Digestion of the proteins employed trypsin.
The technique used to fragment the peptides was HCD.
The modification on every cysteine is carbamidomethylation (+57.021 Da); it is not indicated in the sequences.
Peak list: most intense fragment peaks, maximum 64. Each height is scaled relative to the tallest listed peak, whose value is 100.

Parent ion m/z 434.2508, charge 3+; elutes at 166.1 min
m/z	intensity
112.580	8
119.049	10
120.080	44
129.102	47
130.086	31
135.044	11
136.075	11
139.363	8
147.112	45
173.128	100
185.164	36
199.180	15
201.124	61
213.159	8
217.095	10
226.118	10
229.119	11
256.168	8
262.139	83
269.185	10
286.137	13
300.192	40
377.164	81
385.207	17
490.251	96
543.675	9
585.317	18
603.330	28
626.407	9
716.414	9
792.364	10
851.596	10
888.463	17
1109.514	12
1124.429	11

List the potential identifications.
* TVVLGDLLIDDK, probability 99%

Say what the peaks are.
y(1)-18 = 129.102 | y(1)-17 = 130.086 | y(1) = 147.112 | a(2) = 173.128 | int(VL-28) = 185.164 | b(2) = 201.124 | int(VL) = 213.159 | int(DL) = 229.119 | y(2) = 262.139 | int(LGD) = 286.137 | b(3) = 300.192 | y(3) = 377.164 | int(VLGD) = 385.207 | y(4) = 490.251 | b(6) = 585.317 | y(5) = 603.330 | y(6) = 716.414 | y(8) = 888.463

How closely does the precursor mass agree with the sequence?
Taking 434.2501 as the calculated m/z, the error equals +1.5 ppm.